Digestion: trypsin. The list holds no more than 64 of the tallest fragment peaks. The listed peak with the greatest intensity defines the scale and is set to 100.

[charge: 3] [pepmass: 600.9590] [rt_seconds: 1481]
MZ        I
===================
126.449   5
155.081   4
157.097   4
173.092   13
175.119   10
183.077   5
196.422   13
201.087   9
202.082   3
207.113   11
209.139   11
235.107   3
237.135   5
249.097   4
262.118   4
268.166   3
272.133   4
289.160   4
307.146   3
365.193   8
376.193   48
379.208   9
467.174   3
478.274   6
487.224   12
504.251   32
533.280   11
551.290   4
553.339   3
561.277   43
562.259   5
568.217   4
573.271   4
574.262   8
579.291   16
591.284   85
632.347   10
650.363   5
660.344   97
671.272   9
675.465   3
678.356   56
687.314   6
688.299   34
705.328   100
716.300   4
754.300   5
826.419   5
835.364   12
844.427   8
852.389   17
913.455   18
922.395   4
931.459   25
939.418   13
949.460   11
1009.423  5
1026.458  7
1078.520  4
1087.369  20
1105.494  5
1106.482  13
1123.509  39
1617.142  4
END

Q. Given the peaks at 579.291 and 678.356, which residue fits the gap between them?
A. That is a gap of 99.065, so it matches valine (V) (residue mass 99.068).

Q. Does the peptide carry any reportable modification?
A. None.

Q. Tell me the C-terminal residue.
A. Arginine, i.e. R.

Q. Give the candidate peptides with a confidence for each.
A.
1. EALQHVPSSFNSQSNR (0.99)

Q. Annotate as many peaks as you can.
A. 173.092 [a2]; 175.119 [y1]; 183.077 [b2-H2O]; 201.087 [b2]; 202.082 [internal NS]; 207.113 [internal SF-CO]; 209.139 [internal HV-CO]; 235.107 [internal SF]; 237.135 [internal HV]; 262.118 [internal FN]; 272.133 [y2-NH3]; 289.160 [y2]; 365.193 [internal QHV]; 376.193 [y3]; 379.208 [internal LQH]; 478.274 [internal LQHV]; 487.224 [y4-NH3]; 504.251 [y4]; 551.290 [a5]; 561.277 [b5-H2O]; 562.259 [y10^2]; 573.271 [y5-H2O]; 574.262 [y5-NH3]; 579.291 [b5]; 591.284 [y5]; 650.363 [a6]; 660.344 [b6-H2O]; 678.356 [b6]; 687.314 [y6-H2O]; 688.299 [y6-NH3]; 705.328 [y6]; 835.364 [y7-NH3]; 844.427 [b8-H2O]; 852.389 [y7]; 922.395 [y8-NH3]; 931.459 [b9-H2O]; 939.418 [y8]; 1009.423 [y9-NH3]; 1026.458 [y9]; 1078.520 [b10-H2O]; 1105.494 [y10-H2O]; 1106.482 [y10-NH3]; 1123.509 [y10]

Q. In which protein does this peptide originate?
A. Nitroreductase domain-containing protein (SMACR_02558, A0A8S8ZEZ1), residues 101 to 116.

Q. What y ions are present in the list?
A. y1, y2, y3, y4, y5, y6, y7, y8, y9 and y10.